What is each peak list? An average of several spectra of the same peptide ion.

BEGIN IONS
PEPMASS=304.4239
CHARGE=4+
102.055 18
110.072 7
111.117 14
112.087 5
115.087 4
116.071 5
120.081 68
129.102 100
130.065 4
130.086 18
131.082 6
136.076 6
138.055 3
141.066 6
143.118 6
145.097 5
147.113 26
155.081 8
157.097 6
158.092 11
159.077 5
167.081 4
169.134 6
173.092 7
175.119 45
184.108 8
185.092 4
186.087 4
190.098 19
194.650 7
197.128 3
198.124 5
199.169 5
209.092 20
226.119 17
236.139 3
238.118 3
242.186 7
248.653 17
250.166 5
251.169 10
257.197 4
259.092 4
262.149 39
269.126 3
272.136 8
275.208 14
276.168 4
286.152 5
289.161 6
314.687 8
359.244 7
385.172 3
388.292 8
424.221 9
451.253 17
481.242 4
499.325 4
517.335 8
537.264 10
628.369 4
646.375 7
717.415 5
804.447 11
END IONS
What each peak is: 147.11 y(1), 275.21 y(2), 388.29 y(3), 194.65 y(3)++, 517.34 y(4), 646.38 y(5), 717.42 y(6), 804.45 y(7), 451.25 y(8)++, 186.09 b(2), 129.10 y(1)-H2O, 130.09 y(1)-NH3, 257.20 y(2)-H2O, 499.33 y(4)-H2O, 250.17 y(4)-H2O++, 628.37 y(5)-H2O, 314.69 y(5)-H2O++, 481.24 b(5)-NH3, 158.09 a(2), 385.17 int PSAE, 102.06 E immonium
Proposed peptides:
* ANKPSAEELKK: 99%
Modifications: none
Intensity explained: 40%
Bond coverage: 9 of 10
Protein match: Peptide methionine sulfoxide reductase MsrB (msrB, P0A746)
Organism: Escherichia coli

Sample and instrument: Species: Escherichia coli. Which fragmentation method? HCD.